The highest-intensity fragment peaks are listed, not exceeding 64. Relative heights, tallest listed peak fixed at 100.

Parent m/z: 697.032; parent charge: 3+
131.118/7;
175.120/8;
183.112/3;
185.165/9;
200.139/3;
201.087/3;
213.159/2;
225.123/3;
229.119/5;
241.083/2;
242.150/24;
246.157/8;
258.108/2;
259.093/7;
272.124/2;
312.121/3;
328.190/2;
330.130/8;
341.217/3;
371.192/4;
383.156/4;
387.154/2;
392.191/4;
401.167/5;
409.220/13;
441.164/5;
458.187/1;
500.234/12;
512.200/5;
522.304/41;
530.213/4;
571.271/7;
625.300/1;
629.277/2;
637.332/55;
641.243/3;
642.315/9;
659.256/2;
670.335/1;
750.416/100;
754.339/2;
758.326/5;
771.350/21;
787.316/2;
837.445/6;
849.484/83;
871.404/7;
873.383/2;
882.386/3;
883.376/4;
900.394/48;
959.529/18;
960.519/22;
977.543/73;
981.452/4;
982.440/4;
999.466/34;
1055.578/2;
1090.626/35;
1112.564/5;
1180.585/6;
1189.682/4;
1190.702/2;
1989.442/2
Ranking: {"LQEEAAEEVLQVLDLYAR": "high"}
Modified residues: none
Molecular formula: C92H149N23O32
Calculated monoisotopic mass: 2088.0739 Da
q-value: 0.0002
Source protein: Bifunctional glutamate/proline--tRNA ligase (LOC113498448, A0A7E5W0U1)
Protein's organism: Trichoplusia ni
Residues the ladder does not order: L1-Q2
Peak annotations:
131.118/7 n/a;
175.120/8 y1;
183.112/3 n/a;
185.165/9 int VL-CO;
200.139/3 n/a;
201.087/3 int EA;
213.159/2 int VL;
225.123/3 b2-NH3;
229.119/5 int EV;
241.083/2 int EE-H2O;
242.150/24 b2;
246.157/8 y2;
258.108/2 int QE;
259.093/7 int EE;
272.124/2 int EAA;
312.121/3 int EEA-H2O;
328.190/2 int VLD;
330.130/8 int EEA;
341.217/3 int VLQ;
371.192/4 b3;
383.156/4 n/a;
387.154/2 int QEE;
392.191/4 y3-NH3;
401.167/5 int EEAA;
409.220/13 y3;
441.164/5 n/a;
458.187/1 int QEEA;
500.234/12 b4;
512.200/5 n/a;
522.304/41 y4;
530.213/4 n/a;
571.271/7 b5;
625.300/1 n/a;
629.277/2 n/a;
637.332/55 y5;
641.243/3 n/a;
642.315/9 b6;
659.256/2 n/a;
670.335/1 n/a;
750.416/100 y6;
754.339/2 n/a;
758.326/5 n/a;
771.350/21 b7;
787.316/2 n/a;
837.445/6 n/a;
849.484/83 y7;
871.404/7 n/a;
873.383/2 n/a;
882.386/3 b8-H2O;
883.376/4 b8-NH3;
900.394/48 b8;
959.529/18 y8-H2O;
960.519/22 y8-NH3;
977.543/73 y8;
981.452/4 b9-H2O;
982.440/4 b9-NH3;
999.466/34 b9;
1055.578/2 n/a;
1090.626/35 y9;
1112.564/5 n/a;
1180.585/6 n/a;
1189.682/4 n/a;
1190.702/2 n/a;
1989.442/2 n/a

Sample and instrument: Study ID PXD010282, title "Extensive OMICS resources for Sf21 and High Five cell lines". The study's record names Spodoptera frugiperda and Trichoplusia ni. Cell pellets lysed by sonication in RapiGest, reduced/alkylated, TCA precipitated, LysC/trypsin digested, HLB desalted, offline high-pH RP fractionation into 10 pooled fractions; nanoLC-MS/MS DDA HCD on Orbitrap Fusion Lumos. The sample: strain: High Five; material: cells; extract: tryptic peptides, high pH reversed-phase prefractionated; method: MaxQuant Andromeda peak list, HCD FTMS. Digestion: trypsin. Fragments with a clear isotope pattern were recalculated as singly charged ions.